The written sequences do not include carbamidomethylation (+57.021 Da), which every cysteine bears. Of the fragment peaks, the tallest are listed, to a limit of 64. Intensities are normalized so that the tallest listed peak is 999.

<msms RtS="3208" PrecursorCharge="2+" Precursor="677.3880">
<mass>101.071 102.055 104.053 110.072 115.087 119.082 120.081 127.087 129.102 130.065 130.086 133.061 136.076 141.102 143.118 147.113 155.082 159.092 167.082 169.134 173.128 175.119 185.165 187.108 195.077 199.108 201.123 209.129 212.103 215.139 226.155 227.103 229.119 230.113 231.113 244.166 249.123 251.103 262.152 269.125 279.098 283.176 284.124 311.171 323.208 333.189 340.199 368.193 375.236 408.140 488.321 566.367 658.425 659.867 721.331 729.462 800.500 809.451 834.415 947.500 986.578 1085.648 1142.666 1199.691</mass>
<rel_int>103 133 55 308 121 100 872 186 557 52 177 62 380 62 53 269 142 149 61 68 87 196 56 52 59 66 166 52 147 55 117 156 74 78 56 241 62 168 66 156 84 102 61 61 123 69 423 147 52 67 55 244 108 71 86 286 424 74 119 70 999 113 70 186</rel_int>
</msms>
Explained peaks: 175.119: y1; 262.152: y2; 375.236: y3; 488.321: y4; 658.425: y5; 729.462: y6; 800.500: y7; 986.578: y8; 1085.648: y9; 1142.666: y10; 1199.691: y11; 155.082: b2; 212.103: b3; 269.125: b4; 368.193: b5; 127.087: a2; 340.199: a5; 311.171: internal-PGGV; 143.118: imm K(ac); 159.092: imm W
Proposed peptides:
1. GPGGVWAAK[+42.0106]LISR [high]
Elemental formula: C62H100N18O16 | Calculated mass: 1352.7565 Da | Share of listed intensity explained: 40% | Bond coverage: 11 of 12 | Source protein: Serum amyloid A-4 protein (SAA4, P35542) | Position in protein: 66-78 | Observed mass: 1352.761 Da | Order not shown by the fragments: G1-P2

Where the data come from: Organisms in this study: Homo sapiens and Mycobacterium tuberculosis H37Rv. Conditions of this sample: material: exhaled breath condensate; extract: total protein, trypsin digest. Protease for the digest: trypsin. MS used: Q Exactive HF-X.